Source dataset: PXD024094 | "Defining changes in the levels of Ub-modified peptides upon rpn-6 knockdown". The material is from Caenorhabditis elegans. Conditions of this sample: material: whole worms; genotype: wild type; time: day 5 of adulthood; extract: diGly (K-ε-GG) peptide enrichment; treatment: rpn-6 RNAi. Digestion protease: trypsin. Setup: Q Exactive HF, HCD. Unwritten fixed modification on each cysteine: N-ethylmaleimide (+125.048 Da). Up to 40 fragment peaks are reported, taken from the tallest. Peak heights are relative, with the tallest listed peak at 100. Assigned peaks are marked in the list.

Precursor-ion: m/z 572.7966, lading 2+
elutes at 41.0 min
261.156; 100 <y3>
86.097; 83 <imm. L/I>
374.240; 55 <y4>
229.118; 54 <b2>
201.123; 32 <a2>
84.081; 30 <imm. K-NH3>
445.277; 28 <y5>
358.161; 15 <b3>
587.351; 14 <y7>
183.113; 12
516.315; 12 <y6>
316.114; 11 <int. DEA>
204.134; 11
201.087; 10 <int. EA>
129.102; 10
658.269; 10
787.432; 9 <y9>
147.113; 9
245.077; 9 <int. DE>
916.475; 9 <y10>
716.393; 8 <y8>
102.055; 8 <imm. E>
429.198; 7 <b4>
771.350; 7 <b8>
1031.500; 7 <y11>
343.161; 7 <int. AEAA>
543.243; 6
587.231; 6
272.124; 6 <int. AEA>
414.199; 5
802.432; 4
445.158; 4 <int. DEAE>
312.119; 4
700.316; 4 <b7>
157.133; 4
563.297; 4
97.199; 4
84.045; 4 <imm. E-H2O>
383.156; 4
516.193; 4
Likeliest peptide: LDEAEAAALKGG
Certainty: 0.99
Also possible: none
Modified residues: none; Chemical formula: C48H81N13O19; Monoisotopic mass: 1143.5772 Da; Intensity explained: 85%; Cleavages seen: 9 of 11; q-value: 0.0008; Protein: Myosin-4 (unc-54, P02566); Protein positions: 1806-1817; Precursor neutral mass: 1143.579 Da